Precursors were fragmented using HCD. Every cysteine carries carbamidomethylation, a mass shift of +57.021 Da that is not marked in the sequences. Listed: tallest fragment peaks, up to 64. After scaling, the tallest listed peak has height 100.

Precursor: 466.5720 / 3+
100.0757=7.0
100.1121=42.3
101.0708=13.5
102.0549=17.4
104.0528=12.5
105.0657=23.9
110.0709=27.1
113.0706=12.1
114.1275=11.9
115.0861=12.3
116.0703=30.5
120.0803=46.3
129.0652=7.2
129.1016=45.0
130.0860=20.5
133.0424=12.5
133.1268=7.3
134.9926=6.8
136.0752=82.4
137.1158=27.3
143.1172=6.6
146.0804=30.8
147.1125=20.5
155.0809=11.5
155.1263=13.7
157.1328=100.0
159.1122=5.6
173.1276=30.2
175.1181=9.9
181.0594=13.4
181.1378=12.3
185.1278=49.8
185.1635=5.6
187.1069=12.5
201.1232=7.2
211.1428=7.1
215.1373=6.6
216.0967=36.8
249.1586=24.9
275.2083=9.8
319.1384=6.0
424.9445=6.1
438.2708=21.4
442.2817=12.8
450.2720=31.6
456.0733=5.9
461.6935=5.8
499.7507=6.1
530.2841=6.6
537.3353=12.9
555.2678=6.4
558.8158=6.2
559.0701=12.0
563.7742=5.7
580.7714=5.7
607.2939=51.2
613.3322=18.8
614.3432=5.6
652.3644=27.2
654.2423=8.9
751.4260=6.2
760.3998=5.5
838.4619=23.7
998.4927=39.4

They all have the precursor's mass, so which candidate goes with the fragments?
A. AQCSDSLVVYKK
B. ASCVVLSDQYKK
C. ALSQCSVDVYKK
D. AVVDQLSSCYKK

C = ALSQCSVDVYKK. Series b and y, matched ions: 4 for A, 3 for B, 12 for C and 3 for D.

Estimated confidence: very strong, 99%
Ions assigned:
101.0708 imm Q
129.1016 y1-H2O
130.0860 y1-NH3
133.0424 imm C(cam)
136.0752 imm Y
147.1125 y1
157.1328 a2
185.1278 b2
275.2083 y2
438.2708 y3
499.7507 y8++
537.3353 y4
555.2678 y9-NH3++
563.7742 y9++
607.2939 y10++
652.3644 y5
751.4260 y6
838.4619 y7
998.4927 y8